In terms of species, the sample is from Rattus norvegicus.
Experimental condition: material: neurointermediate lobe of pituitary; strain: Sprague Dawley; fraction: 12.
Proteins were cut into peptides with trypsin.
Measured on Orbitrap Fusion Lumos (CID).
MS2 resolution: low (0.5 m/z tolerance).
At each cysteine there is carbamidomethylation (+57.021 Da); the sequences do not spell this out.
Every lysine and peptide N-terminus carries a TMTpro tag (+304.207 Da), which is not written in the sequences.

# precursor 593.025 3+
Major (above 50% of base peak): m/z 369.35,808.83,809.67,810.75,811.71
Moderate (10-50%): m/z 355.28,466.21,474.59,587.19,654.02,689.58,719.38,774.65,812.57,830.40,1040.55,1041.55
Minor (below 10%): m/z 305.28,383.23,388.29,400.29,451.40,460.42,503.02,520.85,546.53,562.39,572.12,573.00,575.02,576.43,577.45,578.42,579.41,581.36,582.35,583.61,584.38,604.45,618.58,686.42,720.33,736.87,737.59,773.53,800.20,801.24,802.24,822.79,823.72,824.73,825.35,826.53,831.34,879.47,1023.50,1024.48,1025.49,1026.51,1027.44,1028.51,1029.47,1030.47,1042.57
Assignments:
y3 400.29
y7 686.42
y8 773.53
y9 830.40
y11 1040.55
y11²⁺ 520.85
b1 737.59
b1²⁺ 369.35
b3²⁺ 474.59
b6²⁺ 575.02
b7²⁺ 618.58
b8²⁺ 654.02
b9²⁺ 689.58
prec-H2O³⁺ 587.19
y9 M+1 831.34
y11 M+1 1041.55
Putative peptide: KPLGSGSAAPQR
Probability correct: 0.99
Modifications: only the fixed ones
Chemical formula: C65[13C]14H135N19[15N]4O22
Theoretical neutral mass: 1776.0503 Da
Protein's organism: Rattus norvegicus
Stretches of unproven order: P2-L3, P10-R12